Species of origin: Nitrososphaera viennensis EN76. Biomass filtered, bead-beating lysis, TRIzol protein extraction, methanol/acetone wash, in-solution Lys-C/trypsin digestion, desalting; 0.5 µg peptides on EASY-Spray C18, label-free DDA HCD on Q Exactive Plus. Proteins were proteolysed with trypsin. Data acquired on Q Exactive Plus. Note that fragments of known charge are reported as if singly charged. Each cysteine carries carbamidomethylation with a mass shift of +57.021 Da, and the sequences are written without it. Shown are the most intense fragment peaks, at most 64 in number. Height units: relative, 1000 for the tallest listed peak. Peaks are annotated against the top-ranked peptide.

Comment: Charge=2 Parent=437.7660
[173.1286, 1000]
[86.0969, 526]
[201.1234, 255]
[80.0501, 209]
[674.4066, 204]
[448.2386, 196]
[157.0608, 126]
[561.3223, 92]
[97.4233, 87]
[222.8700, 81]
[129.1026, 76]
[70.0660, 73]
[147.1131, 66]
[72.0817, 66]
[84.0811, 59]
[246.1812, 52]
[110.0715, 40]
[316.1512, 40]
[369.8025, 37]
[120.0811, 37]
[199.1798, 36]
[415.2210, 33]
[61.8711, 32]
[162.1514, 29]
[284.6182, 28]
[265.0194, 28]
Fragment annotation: 72.0817 immonium V, 84.0811 immonium K-NH3, 86.0969 immonium L/I, 129.1026 y1-H2O, 147.1131 y1, 173.1286 a2, 201.1234 b2, 246.1812 y2, 316.1512 int(LSD), 415.2210 int(LSDV), 448.2386 y4, 561.3223 y5, 674.4066 y6
Possible peptides:
1. SLLLSDVK (prob. 0.99)
Formula: C39H71N9O13
Theoretical neutral mass: 873.5171 Da
Precursor error: +0.4 ppm
Matched intensity: 76%
Protein: Signal recognition particle 54 kDa protein (srp54, A0A060HKW9)
Protein positions: 37-44
Species: Nitrososphaera viennensis